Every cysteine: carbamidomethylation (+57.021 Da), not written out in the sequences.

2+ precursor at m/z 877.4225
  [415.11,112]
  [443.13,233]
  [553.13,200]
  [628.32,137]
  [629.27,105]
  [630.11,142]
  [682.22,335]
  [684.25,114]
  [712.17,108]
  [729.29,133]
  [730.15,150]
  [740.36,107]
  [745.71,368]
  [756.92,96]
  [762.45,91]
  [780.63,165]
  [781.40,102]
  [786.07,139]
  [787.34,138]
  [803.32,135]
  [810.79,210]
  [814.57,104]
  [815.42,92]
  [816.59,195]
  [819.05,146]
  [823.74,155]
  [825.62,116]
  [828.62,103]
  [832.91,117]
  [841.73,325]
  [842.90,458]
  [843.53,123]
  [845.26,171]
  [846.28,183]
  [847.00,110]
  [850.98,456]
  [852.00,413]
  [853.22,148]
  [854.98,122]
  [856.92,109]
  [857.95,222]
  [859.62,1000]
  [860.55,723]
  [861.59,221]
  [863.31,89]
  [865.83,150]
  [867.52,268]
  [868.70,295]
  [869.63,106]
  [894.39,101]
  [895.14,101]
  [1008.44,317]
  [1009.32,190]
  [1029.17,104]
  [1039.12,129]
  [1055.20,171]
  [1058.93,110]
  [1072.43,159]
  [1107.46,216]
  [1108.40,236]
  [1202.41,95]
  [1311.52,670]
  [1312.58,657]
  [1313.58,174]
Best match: DNNVGFVNLVENYEK, confident, 99%
PTMs: none
Elemental formula: C77H116N20O27
Precursor mass error: -0.8 ppm
Intensity explained: 26%
Bond coverage: 6 of 14
Protein match: Uncharacterized protein (PMACD_LOCUS13817, A0A821WU86)
Observed mass: 1752.830 Da
Order not fixed by the main ion series: D1-V4, G5-F6, L9-V10, N12-K15
Fragment matches: y4 = 553.13 | y5 = 682.22 | y7 = 894.39 | y8 = 1008.44 | y9 = 1107.46 | y11 = 1311.52 | b4 = 443.13 | b10 = 1072.43 | b6-NH3 = 630.11 | b7-NH3 = 729.29 | a4 = 415.11 | y8 iso1 = 1009.32 | y11 iso1 = 1312.58

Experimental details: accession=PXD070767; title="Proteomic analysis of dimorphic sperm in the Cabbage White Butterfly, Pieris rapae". Sample organism: Pieris rapae rapae. Proteolysis was carried out with trypsin. Spectra were recorded on Orbitrap Fusion Lumos using CID fragmentation. Fragment tolerance: 0.5 m/z.